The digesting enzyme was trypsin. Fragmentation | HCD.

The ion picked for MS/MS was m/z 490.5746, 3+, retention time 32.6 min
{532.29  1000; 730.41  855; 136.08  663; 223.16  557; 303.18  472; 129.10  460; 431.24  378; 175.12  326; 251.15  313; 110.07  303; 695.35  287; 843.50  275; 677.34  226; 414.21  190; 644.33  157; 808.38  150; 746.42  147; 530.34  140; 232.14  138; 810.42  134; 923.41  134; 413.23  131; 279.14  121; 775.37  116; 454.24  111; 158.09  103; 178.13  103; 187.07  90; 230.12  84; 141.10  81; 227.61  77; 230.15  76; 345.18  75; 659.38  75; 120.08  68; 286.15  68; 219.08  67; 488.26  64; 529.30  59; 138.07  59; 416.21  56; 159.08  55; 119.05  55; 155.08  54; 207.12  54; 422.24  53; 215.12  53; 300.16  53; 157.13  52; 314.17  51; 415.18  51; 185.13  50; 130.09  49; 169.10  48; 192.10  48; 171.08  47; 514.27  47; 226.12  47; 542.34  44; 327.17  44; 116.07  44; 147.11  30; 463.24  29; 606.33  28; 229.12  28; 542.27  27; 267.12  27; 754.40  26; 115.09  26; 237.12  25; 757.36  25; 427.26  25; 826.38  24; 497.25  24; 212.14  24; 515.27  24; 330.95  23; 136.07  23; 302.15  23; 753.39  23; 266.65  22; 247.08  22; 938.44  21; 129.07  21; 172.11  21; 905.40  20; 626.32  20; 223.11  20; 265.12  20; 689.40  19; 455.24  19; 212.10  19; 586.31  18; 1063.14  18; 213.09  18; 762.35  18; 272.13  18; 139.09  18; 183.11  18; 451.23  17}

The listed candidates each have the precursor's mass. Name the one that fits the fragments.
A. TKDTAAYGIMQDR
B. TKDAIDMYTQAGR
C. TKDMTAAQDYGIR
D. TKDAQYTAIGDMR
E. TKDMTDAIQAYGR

TKDAIDMYTQAGR (B). Matched b and y ions stand at 4 for A, 15 for B, 3 for C, 5 for D and 4 for E.

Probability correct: 0.98
Peak labels: 129.07 = int(AG) | 136.08 = Y immonium | 157.13 = int(AI-CO) | 158.09 = y1-NH3 | 159.08 = int(DA-CO) | 175.12 = y1 | 185.13 = int(AI) | 187.07 = int(DA) | 212.10 = int(TQ-H2O) | 212.14 = b2-H2O | 215.12 = y2-NH3 | 219.08 = int(DM-CO) | 229.12 = int(ID) | 230.12 = int(TQ) | 230.15 = b2 | 232.14 = y2 | 237.12 = int(YT-CO) | 247.08 = int(DM) | 265.12 = int(YT) | 266.65 = y5(2+) | 286.15 = y3-NH3 | 300.16 = int(DAI) | 303.18 = y3 | 327.17 = b3-H2O | 345.18 = b3 | 413.23 = y4-H2O | 414.21 = y4-NH3 | 415.18 = int(DAID) | 416.21 = b4 | 431.24 = y4 | 514.27 = y5-H2O | 529.30 = b5 | 532.29 = y5 | 626.32 = b6-H2O | 644.33 = b6 | 677.34 = y6-H2O | 695.35 = y6 | 757.36 = b7-H2O | 775.37 = b7 | 808.38 = y7-H2O | 826.38 = y7 | 923.41 = y8-H2O | 938.44 = b8